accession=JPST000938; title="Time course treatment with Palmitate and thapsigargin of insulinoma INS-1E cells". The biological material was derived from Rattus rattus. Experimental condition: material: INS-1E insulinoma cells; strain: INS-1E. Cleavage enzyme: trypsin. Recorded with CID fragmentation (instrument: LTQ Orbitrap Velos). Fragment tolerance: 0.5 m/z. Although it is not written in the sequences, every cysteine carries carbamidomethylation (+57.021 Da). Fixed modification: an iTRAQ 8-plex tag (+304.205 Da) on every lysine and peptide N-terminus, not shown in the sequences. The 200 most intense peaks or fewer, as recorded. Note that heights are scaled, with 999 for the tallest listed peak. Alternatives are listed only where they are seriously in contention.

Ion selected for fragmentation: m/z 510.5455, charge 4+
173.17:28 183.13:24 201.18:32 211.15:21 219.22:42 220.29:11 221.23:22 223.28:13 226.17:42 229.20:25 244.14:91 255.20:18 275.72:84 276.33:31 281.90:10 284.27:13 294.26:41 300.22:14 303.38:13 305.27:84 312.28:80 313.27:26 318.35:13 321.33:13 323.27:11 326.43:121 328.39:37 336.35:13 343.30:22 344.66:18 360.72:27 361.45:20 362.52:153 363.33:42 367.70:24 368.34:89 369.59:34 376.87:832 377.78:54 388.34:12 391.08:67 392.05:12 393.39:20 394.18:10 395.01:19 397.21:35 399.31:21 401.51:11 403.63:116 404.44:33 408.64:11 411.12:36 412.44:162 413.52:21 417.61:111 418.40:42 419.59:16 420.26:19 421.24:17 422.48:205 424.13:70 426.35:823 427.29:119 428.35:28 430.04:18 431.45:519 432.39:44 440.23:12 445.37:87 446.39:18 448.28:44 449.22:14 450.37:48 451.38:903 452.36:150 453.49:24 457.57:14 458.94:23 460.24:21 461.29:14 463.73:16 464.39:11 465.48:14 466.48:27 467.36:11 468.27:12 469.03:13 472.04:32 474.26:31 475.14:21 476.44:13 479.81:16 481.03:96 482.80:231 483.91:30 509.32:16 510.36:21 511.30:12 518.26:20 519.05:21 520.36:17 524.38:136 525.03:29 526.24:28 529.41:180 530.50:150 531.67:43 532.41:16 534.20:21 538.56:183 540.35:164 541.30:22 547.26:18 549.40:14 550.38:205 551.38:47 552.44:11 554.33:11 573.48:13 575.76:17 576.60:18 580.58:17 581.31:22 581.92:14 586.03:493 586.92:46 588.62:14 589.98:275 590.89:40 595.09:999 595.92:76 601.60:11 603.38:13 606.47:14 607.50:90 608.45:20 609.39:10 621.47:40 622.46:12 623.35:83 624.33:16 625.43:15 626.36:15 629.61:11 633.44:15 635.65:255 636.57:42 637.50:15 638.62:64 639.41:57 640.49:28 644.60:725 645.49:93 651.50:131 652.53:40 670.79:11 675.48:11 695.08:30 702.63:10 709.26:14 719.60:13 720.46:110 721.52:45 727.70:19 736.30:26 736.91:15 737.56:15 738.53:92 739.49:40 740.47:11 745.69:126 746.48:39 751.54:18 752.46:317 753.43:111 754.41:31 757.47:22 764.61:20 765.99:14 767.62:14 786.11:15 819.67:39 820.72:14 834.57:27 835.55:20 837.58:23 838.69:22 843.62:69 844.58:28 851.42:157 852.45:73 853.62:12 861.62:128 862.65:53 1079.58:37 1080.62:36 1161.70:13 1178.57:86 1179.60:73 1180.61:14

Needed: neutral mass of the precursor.
2038.153 Da, found by subtracting 1.00728 from the m/z and multiplying the difference by 4.

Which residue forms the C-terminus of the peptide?
Lysine [K].

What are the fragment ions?
451.38 -> y1 | 550.38 -> y2 | 275.72 -> y2(2+) | 651.50 -> y3 | 326.43 -> y3(2+) | 764.61 -> y4 | 861.62 -> y5 | 431.45 -> y5(2+) | 481.03 -> y6(2+) | 538.56 -> y7(2+) | 595.09 -> y8(2+) | 644.60 -> y9(2+) | 623.35 -> b3 | 752.46 -> b4 | 376.87 -> b4(2+) | 851.42 -> b5 | 426.35 -> b5(2+) | 482.80 -> b6(2+) | 1079.58 -> b7 | 540.35 -> b7(2+) | 1178.57 -> b8 | 589.98 -> b8(2+) | 745.69 -> b11(2+) | 529.41 -> y7-18(2+) | 586.03 -> y8-18(2+) | 635.65 -> y9-18(2+) | 452.36 -> y1 13C | 551.38 -> y2 13C | 624.33 -> b3 13C | 652.53 -> y3 13C | 753.43 -> b4 13C | 852.45 -> b5 13C | 862.65 -> y5 13C | 1179.60 -> b8 13C

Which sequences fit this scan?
{"GM[+15.9949]NEVLDVPLTVK": "99%"}